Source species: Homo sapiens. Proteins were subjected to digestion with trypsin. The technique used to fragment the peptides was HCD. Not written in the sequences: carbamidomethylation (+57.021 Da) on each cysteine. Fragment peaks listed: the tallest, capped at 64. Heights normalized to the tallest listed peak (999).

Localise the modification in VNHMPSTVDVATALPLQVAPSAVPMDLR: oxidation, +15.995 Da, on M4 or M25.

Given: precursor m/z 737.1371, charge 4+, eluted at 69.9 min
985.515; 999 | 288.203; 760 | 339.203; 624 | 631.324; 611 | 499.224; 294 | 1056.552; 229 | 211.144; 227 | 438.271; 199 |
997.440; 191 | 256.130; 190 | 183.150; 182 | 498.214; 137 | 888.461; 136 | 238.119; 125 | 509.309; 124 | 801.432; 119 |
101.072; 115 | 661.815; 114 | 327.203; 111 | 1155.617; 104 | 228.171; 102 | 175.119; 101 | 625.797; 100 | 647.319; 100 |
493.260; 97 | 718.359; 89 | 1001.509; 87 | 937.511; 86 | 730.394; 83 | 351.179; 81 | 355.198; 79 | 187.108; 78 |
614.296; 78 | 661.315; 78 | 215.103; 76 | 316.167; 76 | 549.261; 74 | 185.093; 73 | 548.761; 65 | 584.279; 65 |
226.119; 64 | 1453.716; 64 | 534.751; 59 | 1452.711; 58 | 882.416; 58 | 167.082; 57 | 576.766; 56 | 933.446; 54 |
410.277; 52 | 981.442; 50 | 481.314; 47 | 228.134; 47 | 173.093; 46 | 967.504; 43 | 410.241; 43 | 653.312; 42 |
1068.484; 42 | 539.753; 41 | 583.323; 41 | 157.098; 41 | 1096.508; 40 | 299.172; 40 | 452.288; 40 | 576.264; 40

Looking at b9++ at 499.224, y5+ at 631.324 and y9+ at 985.515, the match is with M4, not with M25. The peptide is VNHM(ox)PSTVDVATALPLQVAPSAVPMDLR; the site is M4.

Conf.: very strong, 99%
Fragment ions: 101.072: Imm-Q, 157.098: PS-CO internal, 167.082: PS-H2O internal, 173.093: AT internal, 175.119: y1+, 183.150: LP-CO internal, 185.093: PS internal, 187.108: VD-CO internal, 211.144: LP internal, 215.103: VD internal, 228.134: QV internal, 238.119: APS-H2O internal, 256.130: APS internal, 288.203: y2+, 299.172: QVA internal, 316.167: y5++, 339.203: PLQ internal, 351.179: b3+, 355.198: VAPS internal, 438.271: PLQV internal, 452.288: LPLQ internal, 493.260: y9++, 498.214: b4+, 499.224: b9++, 509.309: PLQVA internal, 539.753: b10-H2O++, 548.761: b10++, 549.261: b10++ M+1, 584.279: b11++, 614.296: y5-NH3+, 625.797: b12-H2O++, 631.324: y5+, 661.315: b13-H2O++, 661.815: b13-H2O++ M+1, 730.394: y6+, 801.432: y7+, 882.416: b8+, 888.461: y8+, 933.446: b9-CH4SO+, 967.504: y9-H2O+, 985.515: y9+, 997.440: b9+, 1056.552: y10+, 1096.508: b10+, 1155.617: y11+, 1452.711: b14+, 1453.716: b14+ M+1